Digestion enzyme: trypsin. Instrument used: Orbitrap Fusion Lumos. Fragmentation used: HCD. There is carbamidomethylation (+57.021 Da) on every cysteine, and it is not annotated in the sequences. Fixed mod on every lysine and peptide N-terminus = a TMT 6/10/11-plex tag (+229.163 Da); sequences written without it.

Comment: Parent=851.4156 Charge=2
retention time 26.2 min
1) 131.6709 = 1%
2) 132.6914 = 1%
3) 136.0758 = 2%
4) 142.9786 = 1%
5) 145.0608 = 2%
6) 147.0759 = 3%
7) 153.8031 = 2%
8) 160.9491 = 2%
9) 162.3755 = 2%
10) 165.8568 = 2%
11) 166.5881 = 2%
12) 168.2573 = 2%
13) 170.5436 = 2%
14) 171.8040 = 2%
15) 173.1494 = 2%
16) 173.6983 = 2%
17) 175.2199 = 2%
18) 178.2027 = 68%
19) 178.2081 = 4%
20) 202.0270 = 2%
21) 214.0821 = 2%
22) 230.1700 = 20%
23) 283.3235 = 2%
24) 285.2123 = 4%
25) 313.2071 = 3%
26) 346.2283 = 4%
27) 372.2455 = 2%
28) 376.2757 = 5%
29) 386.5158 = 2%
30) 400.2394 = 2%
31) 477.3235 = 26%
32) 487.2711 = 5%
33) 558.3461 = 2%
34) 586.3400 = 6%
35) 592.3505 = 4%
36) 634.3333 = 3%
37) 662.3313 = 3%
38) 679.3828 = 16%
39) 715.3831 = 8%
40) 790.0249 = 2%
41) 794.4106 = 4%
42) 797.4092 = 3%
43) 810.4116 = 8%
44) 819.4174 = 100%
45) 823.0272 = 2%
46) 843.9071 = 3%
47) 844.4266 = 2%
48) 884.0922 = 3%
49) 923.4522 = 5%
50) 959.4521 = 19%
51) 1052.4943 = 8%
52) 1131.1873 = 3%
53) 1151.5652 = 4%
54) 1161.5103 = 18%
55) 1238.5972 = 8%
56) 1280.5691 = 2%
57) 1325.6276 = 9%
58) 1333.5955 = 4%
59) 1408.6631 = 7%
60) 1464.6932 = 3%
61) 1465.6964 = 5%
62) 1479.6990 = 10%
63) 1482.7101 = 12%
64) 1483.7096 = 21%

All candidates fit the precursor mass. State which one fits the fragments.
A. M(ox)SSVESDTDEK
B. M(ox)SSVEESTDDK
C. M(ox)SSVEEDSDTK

C fits best.

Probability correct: 0.99
Identified fragments: whole tag at 230.17, y(1) at 376.28, b(2)-CH4SO at 400.24, y(2) at 477.32, b(3)-CH4SO at 487.27, b(4)-CH4SO at 586.34, y(3) at 592.35, y(4) at 679.38, b(5)-CH4SO at 715.38, y(5) at 794.41, p-CH4SO^2 at 819.42, b(6)-CH4SO at 844.43, y(6) at 923.45, b(7)-CH4SO at 959.45, y(7) at 1052.49, y(8) at 1151.57, b(9)-CH4SO at 1161.51, y(9) at 1238.60, y(10) at 1325.63